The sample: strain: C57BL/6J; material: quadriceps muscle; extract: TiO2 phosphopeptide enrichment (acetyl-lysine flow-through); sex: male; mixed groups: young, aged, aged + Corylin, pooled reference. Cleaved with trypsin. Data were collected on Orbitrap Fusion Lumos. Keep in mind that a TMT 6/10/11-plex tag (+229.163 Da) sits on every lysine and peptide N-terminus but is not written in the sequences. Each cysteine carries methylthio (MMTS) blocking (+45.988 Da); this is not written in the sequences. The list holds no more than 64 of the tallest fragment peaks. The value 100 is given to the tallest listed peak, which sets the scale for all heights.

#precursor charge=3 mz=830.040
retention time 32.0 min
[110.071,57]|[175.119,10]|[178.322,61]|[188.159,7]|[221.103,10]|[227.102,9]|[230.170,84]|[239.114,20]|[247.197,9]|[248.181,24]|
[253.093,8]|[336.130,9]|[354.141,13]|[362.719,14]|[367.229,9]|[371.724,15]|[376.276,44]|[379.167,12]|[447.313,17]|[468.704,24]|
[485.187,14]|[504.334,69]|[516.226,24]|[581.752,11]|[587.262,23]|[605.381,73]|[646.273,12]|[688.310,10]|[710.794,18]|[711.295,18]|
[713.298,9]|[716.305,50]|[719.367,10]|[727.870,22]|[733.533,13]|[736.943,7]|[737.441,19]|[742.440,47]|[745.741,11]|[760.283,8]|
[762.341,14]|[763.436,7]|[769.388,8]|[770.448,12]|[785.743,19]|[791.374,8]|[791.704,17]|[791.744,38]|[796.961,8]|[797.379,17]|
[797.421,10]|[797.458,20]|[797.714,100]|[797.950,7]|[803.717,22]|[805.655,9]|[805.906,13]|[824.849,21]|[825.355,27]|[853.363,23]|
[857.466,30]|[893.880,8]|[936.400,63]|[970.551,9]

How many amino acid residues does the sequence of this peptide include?
17 residues.

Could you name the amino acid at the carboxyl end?
K = lysine.

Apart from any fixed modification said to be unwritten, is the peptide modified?
Yes, list phosphorylation on T6.

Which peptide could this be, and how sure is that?
CHAEHT(ph)PEEEIDHTGAK
Match confidence: 0.99

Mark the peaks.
{"immonium H": 110.071, "int HT-18": 221.103, "int PE": 227.102, "tag ion": 230.170, "int HT": 239.114, "int DH": 253.093, "int DHT-18": 336.130, "int DHT": 354.141, "y(5)-18(2+)": 362.719, "y(5)(2+)": 371.724, "y(1)": 376.276, "b(1)": 379.167, "y(2)": 447.313, "b(6)-98(2+)": 468.704, "int PEEE": 485.187, "y(3)": 504.334, "b(2)": 516.226, "b(8)-98(2+)": 581.752, "b(3)": 587.262, "y(4)": 605.381, "b(9)-98(2+)": 646.273, "a(4)": 688.310, "b(10)-98(2+)": 710.794, "b(10)-98(2+) iso1": 711.295, "int PEEEID": 713.298, "b(4)": 716.305, "y(11)(2+)": 727.870, "y(5)": 742.440, "y(12)-98(2+)": 769.388, "precursor-98(3+)": 797.379, "b(12)-98(2+)": 824.849, "b(12)-98(2+) iso1": 825.355, "b(5)": 853.363, "y(6)": 857.466, "b(6)-98": 936.400, "y(7)": 970.551}

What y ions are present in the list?
y1, y2, y3, y4, y5, y6, y7 and y11.

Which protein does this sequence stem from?
Heat shock 70 kDa protein 4L (Hspa4l, P48722), residues 540 to 556.

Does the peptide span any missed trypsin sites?
No missed sites.